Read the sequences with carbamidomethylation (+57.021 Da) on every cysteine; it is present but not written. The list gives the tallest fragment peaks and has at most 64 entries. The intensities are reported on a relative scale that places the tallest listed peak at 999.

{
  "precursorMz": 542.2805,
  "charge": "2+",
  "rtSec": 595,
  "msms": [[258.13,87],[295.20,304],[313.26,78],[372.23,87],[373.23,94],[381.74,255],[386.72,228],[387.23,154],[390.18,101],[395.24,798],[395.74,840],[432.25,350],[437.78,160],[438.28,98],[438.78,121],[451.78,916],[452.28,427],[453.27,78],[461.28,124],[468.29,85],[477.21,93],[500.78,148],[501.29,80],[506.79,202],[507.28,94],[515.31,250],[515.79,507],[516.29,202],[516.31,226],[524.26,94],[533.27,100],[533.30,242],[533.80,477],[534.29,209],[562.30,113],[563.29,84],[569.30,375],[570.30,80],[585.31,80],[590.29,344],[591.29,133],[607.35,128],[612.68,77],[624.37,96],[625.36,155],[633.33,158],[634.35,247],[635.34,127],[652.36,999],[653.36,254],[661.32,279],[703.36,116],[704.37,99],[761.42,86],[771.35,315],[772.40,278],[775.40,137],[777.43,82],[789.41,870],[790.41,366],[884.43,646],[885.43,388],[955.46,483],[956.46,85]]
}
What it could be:
1) KALSDHHIY | 0.99
Chemical formula: C49H74N14O14; Monoisotopic mass: 1082.5509 Da; Precursor mass error: -4.1 ppm; Matched intensity: 51%; Cleavages seen: 7 of 8; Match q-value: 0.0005; Taxon: Homo sapiens
Explained peaks:
295.20 → y2
313.26 → b3
395.24 → b7^2+
432.25 → y3
451.78 → b8^2+
515.31 → b5
533.30 → precursor-H2O^2+
569.30 → y4
570.30 → y4 isotope
624.37 → a6
634.35 → b6-H2O
652.36 → b6
653.36 → b6 isotope
771.35 → y6
789.41 → b7
790.41 → b7 isotope
884.43 → y7
885.43 → y7 isotope
955.46 → y8
956.46 → y8 isotope

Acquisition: The sample derives from Homo sapiens. The sample: material: neural retina; clinical group: healthy (no visual impairment). Enzyme: chymotrypsin. Recorded on timsTOF Pro 2. Low-resolution MS/MS; allow 0.5 m/z on fragment masses.